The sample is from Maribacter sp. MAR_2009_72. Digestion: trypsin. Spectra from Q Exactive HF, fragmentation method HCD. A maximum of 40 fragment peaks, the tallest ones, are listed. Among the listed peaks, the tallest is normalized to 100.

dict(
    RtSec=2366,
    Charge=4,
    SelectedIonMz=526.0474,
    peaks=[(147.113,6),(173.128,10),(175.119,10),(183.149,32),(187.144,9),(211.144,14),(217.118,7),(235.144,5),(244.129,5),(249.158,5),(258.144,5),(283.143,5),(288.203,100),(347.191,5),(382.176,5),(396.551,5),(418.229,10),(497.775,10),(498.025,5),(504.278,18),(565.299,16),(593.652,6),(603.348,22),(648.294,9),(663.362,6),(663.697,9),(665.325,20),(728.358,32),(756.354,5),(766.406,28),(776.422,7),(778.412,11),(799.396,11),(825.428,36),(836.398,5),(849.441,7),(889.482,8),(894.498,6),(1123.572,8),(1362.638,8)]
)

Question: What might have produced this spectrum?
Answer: IPIKPNTTINDKYVTDIR (prob. 99%)

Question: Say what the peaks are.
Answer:
| m/z | ion |
|---|---|
| 175.119 | y1 |
| 183.149 | a2 |
| 211.144 | b2 |
| 244.129 | y4-NH3(2+) |
| 288.203 | y2 |
| 497.775 | y17(4+) |
| 498.025 | y17(4+) M+1 |
| 504.278 | y4 |
| 603.348 | y5 |
| 663.362 | y17(3+) |
| 663.697 | y17(3+) M+1 |
| 766.406 | y6 |
| 825.428 | y14(2+) |
| 889.482 | y15(2+) |
| 894.498 | y7 |
| 1123.572 | y9 |